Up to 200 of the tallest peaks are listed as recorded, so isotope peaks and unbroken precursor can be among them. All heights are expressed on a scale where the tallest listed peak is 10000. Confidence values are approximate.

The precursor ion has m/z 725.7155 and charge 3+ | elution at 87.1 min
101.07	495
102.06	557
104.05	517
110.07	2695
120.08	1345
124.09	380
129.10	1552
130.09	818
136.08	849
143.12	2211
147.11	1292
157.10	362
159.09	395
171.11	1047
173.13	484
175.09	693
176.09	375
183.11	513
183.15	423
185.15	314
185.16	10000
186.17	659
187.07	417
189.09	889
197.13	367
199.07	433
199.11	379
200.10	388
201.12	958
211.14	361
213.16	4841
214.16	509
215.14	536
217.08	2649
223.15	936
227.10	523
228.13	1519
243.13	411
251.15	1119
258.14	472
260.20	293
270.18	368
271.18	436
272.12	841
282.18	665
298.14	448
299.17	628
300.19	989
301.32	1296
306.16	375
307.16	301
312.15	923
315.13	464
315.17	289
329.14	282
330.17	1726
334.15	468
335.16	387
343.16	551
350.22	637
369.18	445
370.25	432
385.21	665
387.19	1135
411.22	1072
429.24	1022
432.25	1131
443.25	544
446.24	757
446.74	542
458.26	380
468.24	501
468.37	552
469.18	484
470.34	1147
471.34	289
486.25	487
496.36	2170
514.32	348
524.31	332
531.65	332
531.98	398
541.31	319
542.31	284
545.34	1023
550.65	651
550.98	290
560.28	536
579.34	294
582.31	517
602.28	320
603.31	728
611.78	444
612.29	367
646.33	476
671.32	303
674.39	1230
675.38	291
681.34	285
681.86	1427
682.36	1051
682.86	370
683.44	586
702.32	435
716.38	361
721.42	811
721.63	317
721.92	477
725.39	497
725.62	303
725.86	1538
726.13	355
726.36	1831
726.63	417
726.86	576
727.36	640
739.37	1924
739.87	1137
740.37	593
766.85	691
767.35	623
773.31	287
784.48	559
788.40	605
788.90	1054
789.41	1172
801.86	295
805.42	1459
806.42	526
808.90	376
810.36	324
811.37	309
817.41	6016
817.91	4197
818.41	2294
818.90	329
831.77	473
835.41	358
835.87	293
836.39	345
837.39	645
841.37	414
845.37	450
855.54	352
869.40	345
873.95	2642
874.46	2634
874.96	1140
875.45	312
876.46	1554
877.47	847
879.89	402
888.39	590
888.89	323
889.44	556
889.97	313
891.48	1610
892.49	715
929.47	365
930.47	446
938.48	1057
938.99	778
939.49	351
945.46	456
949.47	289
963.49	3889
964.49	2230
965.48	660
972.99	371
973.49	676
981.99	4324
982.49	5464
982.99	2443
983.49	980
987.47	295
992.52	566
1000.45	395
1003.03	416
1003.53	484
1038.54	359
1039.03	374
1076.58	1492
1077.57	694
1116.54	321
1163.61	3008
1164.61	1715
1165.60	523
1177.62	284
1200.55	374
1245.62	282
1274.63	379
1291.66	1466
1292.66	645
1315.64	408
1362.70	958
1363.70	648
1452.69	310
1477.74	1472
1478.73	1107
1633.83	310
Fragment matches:
mz,ion
147.11,y1
432.25,y3
545.34,y4
674.39,y5
805.42,y6
876.46,y7
963.49,y8
1076.58,y9
1163.61,y10
582.31,y10 2+
1291.66,y11
646.33,y11 2+
1362.70,y12
681.86,y12 2+
1477.74,y13
739.37,y13 2+
788.90,y14 2+
1633.83,y15
817.41,y15 2+
873.95,y16 2+
938.48,y17 2+
981.99,y18 2+
1038.54,y19 2+
213.16,b2
300.19,b3
429.24,b4
129.10,y1-H2O
130.09,y1-NH3
258.14,y2-H2O
788.40,y6-NH3
1274.63,y11-NH3
808.90,y15-NH3 2+
929.47,y17-H2O 2+
972.99,y18-H2O 2+
973.49,y18-NH3 2+
282.18,b3-H2O
411.22,b4-H2O
524.31,b5-H2O
185.16,a2
157.10,int. GV
173.13,int. LS-CO
183.11,int. LS-H2O
187.07,int. DA
189.09,int. SE-CO
199.07,int. SE-H2O
200.10,int. AQ
201.12,int. LS
215.14,int. EL-CO
217.08,int. SE
243.13,int. EL
270.18,int. LGV
272.12,int. GVD
312.15,int. LSE-H2O
315.13,int. DAQ
330.17,int. LSE
343.16,int. GVDA
385.21,int. LGVD
387.19,int. SELG
443.25,int. LSEL
101.07,immonium Q
102.06,immonium E
104.05,immonium M
186.17,a2 isotope
214.16,b2 isotope
682.36,y12 2+ isotope
739.87,y13 2+ isotope
789.41,y14 2+ isotope
806.42,y6 isotope
817.91,y15 2+ isotope
818.41,y15 2+ 2nd isotope
874.46,y16 2+ isotope
874.96,y16 2+ 2nd isotope
877.47,y7 isotope
964.49,y8 isotope
982.49,y18 2+ isotope
982.99,y18 2+ 2nd isotope
983.49,y18 2+ 3rd isotope
1039.03,y19 2+ isotope
1164.61,y10 isotope
1292.66,y11 isotope
1363.70,y12 isotope
Assignment: VLSELGVDAQSLSAMEIREK, very high
Calculated monoisotopic mass: 2174.1253 Da
Backbone bonds with an ion: 18 of 19
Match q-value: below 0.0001
Protein's organism: Mus musculus
Order not shown by the fragments: R18-E19
Probably mixed in: GLGAVILVHAENGDLIAQEQK, 3+, precursor 725.73. Ions: b2 171.11, b3 228.13, b4 299.17, y5 603.31, y12 1315.64

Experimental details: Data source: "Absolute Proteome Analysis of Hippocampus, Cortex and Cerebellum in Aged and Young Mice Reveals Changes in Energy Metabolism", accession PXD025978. Species sampled: Mus musculus. Sample conditions: strain: C57BL/10J; extract: SDS lysate, MED FASP LysC and trypsin digest. Peptides were produced with trypsin as the protease. Spectra were recorded on Q Exactive HF using HCD fragmentation.